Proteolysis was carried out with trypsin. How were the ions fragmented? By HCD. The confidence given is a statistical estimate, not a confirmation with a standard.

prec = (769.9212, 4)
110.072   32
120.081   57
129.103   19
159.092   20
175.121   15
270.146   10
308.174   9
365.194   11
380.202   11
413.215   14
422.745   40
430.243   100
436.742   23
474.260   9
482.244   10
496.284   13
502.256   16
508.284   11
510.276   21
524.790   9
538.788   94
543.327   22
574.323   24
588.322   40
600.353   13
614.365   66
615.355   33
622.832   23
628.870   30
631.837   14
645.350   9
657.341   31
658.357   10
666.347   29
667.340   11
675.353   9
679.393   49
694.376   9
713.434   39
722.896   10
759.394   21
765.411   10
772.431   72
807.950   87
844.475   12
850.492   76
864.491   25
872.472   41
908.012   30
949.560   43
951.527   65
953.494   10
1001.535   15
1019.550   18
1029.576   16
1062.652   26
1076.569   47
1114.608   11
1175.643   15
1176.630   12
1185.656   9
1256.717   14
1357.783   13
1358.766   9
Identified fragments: 110.07 is H immonium, 120.08 is F immonium, 159.09 is W immonium, 175.12 is y1, 308.17 is b5^2, 365.19 is b3, 380.20 is b7^2, 413.22 is y4-NH3, 430.24 is y4, 436.74 is b8^2, 474.26 is a4, 502.26 is b4, 510.28 is b9^2, 538.79 is b10^2, 543.33 is y5, 588.32 is b11^2, 600.35 is y11^2, 614.37 is y6, 622.83 is b12-H2O^2, 628.87 is y12^2, 631.84 is b12^2, 666.35 is b13-H2O^2, 675.35 is b13^2, 679.39 is y13^2, 713.43 is y7, 722.90 is b14-H2O^2, 759.39 is b7, 765.41 is prec-H2O^4, 772.43 is y14^2, 807.95 is y15^2, 850.49 is y8, 864.49 is y16^2, 872.47 is b8, 908.01 is y17^2, 949.56 is y9, 951.53 is y18^2, 1001.54 is b9-H2O, 1019.55 is b9, 1029.58 is y20^2, 1062.65 is y10, 1076.57 is b10, 1175.64 is b11, 1256.72 is y12, 1357.78 is y13
Rank 1: LNHHLSGLFGVSSLAWTGHLVHVAIPASR - near certain
Precursor error: +1.2 ppm
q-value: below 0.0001
Neutral mass: 3075.656 Da
Residues the ladder does not order: L1-H3, S6-G7, P26-S28